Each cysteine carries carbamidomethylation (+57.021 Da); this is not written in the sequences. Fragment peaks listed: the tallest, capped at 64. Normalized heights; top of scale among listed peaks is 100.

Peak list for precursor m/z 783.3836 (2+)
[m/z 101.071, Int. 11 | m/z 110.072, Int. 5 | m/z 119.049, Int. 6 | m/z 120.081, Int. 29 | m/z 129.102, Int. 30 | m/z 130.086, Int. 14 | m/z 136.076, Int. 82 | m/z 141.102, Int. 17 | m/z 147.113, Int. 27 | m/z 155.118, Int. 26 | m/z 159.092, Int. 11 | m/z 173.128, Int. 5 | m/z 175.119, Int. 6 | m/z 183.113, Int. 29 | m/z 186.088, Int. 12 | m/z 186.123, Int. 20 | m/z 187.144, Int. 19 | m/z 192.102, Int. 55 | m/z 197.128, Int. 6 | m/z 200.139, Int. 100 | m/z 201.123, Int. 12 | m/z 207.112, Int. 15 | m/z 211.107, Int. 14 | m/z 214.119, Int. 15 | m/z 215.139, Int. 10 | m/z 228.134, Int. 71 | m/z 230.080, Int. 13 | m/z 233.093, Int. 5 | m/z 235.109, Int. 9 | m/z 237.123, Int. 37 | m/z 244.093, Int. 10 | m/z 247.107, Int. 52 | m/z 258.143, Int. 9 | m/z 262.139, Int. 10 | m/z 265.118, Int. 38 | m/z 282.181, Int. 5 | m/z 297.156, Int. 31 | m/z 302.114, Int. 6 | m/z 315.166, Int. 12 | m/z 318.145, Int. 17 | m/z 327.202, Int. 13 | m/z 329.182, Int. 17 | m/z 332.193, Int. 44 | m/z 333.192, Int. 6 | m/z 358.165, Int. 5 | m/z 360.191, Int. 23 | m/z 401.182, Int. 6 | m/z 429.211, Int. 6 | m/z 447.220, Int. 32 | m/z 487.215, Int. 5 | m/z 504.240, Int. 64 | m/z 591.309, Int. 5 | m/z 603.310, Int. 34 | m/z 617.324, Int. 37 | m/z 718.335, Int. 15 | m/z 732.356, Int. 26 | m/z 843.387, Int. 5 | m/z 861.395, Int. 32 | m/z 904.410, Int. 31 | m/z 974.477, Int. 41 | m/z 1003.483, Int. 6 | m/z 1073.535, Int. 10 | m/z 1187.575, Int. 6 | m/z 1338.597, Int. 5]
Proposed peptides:
  YTLNVLEDLGDGQK isolated at M+1 [0.55]
  YTLN[Deamidated]VLEDLGDGQK [0.35]
The extra dalton could be deamidation or an isotope peak.
Taxon: Homo sapiens
Precursor neutral mass: 1564.753 Da (M+1 peak)
Peak labels for the first candidate:
[m/z 101.071, Int. 11 (Imm-Q) | m/z 110.072, Int. 5 (unassigned) | m/z 119.049, Int. 6 (unassigned) | m/z 120.081, Int. 29 (unassigned) | m/z 129.102, Int. 30 (y1-H2O) | m/z 130.086, Int. 14 (y1-NH3) | m/z 136.076, Int. 82 (Imm-Y) | m/z 141.102, Int. 17 (unassigned) | m/z 147.113, Int. 27 (y1) | m/z 155.118, Int. 26 (unassigned) | m/z 159.092, Int. 11 (unassigned) | m/z 173.128, Int. 5 (unassigned) | m/z 175.119, Int. 6 (unassigned) | m/z 183.113, Int. 29 (unassigned) | m/z 186.088, Int. 12 (internal-GQ) | m/z 186.123, Int. 20 (internal-NV-CO) | m/z 187.144, Int. 19 (internal-TL-CO) | m/z 192.102, Int. 55 (unassigned) | m/z 197.128, Int. 6 (internal-TL-H2O) | m/z 200.139, Int. 100 (internal-LN-CO) | m/z 201.123, Int. 12 (unassigned) | m/z 207.112, Int. 15 (unassigned) | m/z 211.107, Int. 14 (unassigned) | m/z 214.119, Int. 15 (internal-NV) | m/z 215.139, Int. 10 (internal-TL) | m/z 228.134, Int. 71 (internal-LN) | m/z 230.080, Int. 13 (unassigned) | m/z 233.093, Int. 5 (unassigned) | m/z 235.109, Int. 9 (unassigned) | m/z 237.123, Int. 37 (a2) | m/z 244.093, Int. 10 (unassigned) | m/z 247.107, Int. 52 (b2-H2O) | m/z 258.143, Int. 9 (y2-NH3) | m/z 262.139, Int. 10 (unassigned) | m/z 265.118, Int. 38 (b2) | m/z 282.181, Int. 5 (unassigned) | m/z 297.156, Int. 31 (unassigned) | m/z 302.114, Int. 6 (unassigned) | m/z 315.166, Int. 12 (y3-NH3) | m/z 318.145, Int. 17 (unassigned) | m/z 327.202, Int. 13 (internal-LNV) | m/z 329.182, Int. 17 (internal-TLN) | m/z 332.193, Int. 44 (y3) | m/z 333.192, Int. 6 (unassigned) | m/z 358.165, Int. 5 (y7-NH3²⁺) | m/z 360.191, Int. 23 (b3-H2O) | m/z 401.182, Int. 6 (unassigned) | m/z 429.211, Int. 6 (y4-H2O) | m/z 447.220, Int. 32 (y4) | m/z 487.215, Int. 5 (y5-NH3) | m/z 504.240, Int. 64 (y5) | m/z 591.309, Int. 5 (b5) | m/z 603.310, Int. 34 (unassigned) | m/z 617.324, Int. 37 (y6) | m/z 718.335, Int. 15 (unassigned) | m/z 732.356, Int. 26 (y7) | m/z 843.387, Int. 5 (y8-H2O) | m/z 861.395, Int. 32 (y8) | m/z 904.410, Int. 31 (unassigned) | m/z 974.477, Int. 41 (y9) | m/z 1003.483, Int. 6 (unassigned) | m/z 1073.535, Int. 10 (unassigned) | m/z 1187.575, Int. 6 (unassigned) | m/z 1338.597, Int. 5 (unassigned)]

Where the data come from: Sample from Homo sapiens. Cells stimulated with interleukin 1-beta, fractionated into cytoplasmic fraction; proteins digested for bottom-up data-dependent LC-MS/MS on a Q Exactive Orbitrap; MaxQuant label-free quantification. Recorded for this sample: strain: HUVEC (primary human umbilical vein endothelial cells); material: endothelial cells; treatment: interleukin 1-beta; extract: cytoplasmic fraction; method: Q Exactive, data-dependent acquisition, label-free. Proteolysis was carried out with trypsin. MS2 fragmentation method: HCD.